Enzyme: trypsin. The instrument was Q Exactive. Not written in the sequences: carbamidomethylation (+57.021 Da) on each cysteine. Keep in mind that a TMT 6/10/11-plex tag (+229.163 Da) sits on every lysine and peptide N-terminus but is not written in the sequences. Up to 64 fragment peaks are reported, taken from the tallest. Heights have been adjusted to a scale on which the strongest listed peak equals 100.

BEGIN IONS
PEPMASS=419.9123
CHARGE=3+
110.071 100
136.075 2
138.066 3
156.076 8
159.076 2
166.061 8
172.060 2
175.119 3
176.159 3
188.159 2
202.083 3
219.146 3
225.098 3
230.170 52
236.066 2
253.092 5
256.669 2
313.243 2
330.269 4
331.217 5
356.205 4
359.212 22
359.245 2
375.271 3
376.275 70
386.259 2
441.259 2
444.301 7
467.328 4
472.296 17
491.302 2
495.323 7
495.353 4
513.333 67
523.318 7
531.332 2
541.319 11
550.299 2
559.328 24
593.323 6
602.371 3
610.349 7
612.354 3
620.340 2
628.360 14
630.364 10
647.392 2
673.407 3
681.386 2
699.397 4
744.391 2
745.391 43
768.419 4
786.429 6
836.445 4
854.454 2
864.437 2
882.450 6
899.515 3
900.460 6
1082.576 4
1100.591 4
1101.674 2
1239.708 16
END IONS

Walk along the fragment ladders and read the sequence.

With m/z 419.9123 and charge 3+, the precursor has a neutral mass of 1256.715 Da.

Starting from water plus a proton (19.018), the y series reads from the C-terminus:
y1 376.275: +357.257 = K(+229.16)
y2 513.333: +137.058 = H
y3 628.360: +115.027 = D
y4 699.397: +71.037 = A
y5 786.429: +87.032 = S
y6 899.515: +113.086 = L/I
The gap from the last y ion to the whole peptide (MH+) is 358.21, which corresponds to E with the terminal +229.16

b ions: N-terminus first, starting mass one proton (1.007):
b1 359.212: +358.205 = E with the terminal +229.16
b2 472.296: +113.084 = L/I
b3 559.328: +87.032 = S
b4 630.364: +71.036 = A
b5 745.391: +115.027 = D
b6 882.450: +137.059 = H
Subtracting water and the last b ion from MH+: 357.26 = K(+229.16)

EISADHK is the matched peptide, and its calculated mass is 1256.713 Da. The ladders do not distinguish L from I.

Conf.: 0.99
Assigned peaks: {"110.071": "imm(H)", "159.076": "int SA", "225.098": "int DH-CO", "230.170": "intact tag", "253.092": "int DH", "331.217": "a1", "359.212": "b1", "359.245": "y1-NH3", "376.275": "y1", "441.259": "y6-H2O++", "444.301": "a2", "472.296": "b2", "495.323": "y2-H2O", "513.333": "y2", "531.332": "a3", "541.319": "b3-H2O", "559.328": "b3", "602.371": "a4", "610.349": "y3-H2O", "612.354": "b4-H2O", "628.360": "y3", "630.364": "b4", "681.386": "y4-H2O", "699.397": "y4", "745.391": "b5", "768.419": "y5-H2O", "786.429": "y5", "854.454": "a6", "864.437": "b6-H2O", "882.450": "b6", "899.515": "y6"}